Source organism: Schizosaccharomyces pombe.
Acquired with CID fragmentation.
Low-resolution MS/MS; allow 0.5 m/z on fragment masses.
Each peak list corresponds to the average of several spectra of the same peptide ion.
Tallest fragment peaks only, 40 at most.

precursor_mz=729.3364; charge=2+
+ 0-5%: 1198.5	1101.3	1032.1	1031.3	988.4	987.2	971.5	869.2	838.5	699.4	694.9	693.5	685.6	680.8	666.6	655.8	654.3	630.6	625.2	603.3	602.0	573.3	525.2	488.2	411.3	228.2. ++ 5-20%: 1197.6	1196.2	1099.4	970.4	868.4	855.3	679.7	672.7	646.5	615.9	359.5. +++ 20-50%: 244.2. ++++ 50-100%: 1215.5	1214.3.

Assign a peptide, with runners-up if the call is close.
LNAQYHQDEDPK
Certainty: high

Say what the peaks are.
228.2 b2
244.2 y2
488.2 y4
573.3 b5-NH3
603.3 y5
615.9 y10 2+
699.4 a6
838.5 b7-NH3
855.3 b7
868.4 y7
970.4 b8
971.5 b8 M+1
1031.3 y8
1099.4 b9
1197.6 b10-NH3
1198.5 b10-NH3 M+1
1214.3 b10
1215.5 b10 M+1

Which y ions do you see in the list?
y2, y4, y5, y7, y8 and y10.

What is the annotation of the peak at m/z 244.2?
mz=244.2; ion=y2; description=the last 2 residues (PK), charge 1+